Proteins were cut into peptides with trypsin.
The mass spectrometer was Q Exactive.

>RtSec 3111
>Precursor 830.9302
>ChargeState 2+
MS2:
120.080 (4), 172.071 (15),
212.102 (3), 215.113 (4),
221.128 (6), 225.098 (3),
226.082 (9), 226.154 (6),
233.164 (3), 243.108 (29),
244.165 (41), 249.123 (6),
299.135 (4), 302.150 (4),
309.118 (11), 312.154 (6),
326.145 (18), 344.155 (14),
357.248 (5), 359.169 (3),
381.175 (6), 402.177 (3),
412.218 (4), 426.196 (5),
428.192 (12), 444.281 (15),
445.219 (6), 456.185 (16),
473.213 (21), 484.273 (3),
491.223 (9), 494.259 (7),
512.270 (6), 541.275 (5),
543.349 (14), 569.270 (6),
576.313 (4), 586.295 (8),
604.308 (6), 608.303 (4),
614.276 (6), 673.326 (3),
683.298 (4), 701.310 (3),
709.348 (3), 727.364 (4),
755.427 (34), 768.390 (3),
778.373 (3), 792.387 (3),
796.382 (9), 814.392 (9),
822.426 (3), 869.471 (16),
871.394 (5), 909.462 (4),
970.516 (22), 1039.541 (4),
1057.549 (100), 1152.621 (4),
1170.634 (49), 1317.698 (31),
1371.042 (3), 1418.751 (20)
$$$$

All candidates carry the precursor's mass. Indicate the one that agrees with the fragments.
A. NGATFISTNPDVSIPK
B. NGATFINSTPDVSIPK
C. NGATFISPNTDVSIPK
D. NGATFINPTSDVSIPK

Candidate A: NGATFISTNPDVSIPK.

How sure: near certain
Annotated peaks:
ion	m/z
y10	1057.549
y11	1170.634
y2	244.165
y7	755.427
y12	1317.698
b3	243.108
y9	970.516
b5-H2O	473.213
y13	1418.751
b4-H2O	326.145
y8	869.471
b2	172.071
y4	444.281
y5	543.349
b4	344.155
b3-NH3	226.082
b5	491.223
b6-H2O	586.295
int(PDV)	312.154
int(TF)	249.123
int(TF-CO)	221.128
int(PDVSI)	512.270
b6	604.308
y2-H2O	226.154
int(NPDV)	426.196
y3	357.248
a6	576.313
immonium F	120.080
a3	215.113
y10-H2O	1039.541
y11-H2O	1152.621
b7-H2O	673.326
int(NP)	212.102
b3-H2O	225.098
b8	792.387